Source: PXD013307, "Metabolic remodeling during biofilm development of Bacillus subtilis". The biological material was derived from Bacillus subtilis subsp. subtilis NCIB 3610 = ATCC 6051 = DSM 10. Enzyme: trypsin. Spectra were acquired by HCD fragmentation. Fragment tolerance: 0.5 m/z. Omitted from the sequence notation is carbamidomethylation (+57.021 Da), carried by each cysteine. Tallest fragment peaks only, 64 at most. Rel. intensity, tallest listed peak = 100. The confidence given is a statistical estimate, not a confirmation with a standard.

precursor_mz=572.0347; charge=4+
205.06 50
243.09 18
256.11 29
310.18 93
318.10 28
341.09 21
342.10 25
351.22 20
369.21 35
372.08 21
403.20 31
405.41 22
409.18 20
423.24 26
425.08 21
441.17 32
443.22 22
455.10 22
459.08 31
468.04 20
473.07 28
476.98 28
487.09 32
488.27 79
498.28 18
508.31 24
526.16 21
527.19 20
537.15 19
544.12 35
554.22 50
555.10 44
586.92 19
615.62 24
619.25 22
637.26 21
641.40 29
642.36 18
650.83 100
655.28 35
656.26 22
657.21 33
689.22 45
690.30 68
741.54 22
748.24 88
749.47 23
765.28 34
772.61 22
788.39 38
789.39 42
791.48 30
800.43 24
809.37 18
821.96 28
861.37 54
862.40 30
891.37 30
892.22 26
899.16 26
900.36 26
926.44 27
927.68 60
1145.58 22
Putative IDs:
#1 GFIPASLVEAHFVEDFTDYK	99%
Chemical formula: C108H153N23O32; Calculated monoisotopic mass: 2284.1052 Da; Precursor error: +2.0 ppm; Bonds covered: 8 of 19; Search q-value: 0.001; Protein match: Small ribosomal subunit protein bS1 homolog (ypfD, P38494); Protein positions: 125-144; Residues the ladder does not order: G1-F2, P4-L7, V8-A10, H11-E14, D15-F16, Y19-K20
Peak labels: y2+ 310.18; y3+ 425.08; y4+ 526.16; y6+ 788.39; y10++ 650.83; y13++ 800.43; b2+ 205.06; b3+ 318.10; y4-H2O+ 508.31; y9-H2O+ 1145.58; y15++ or y7-NH3+ 900.36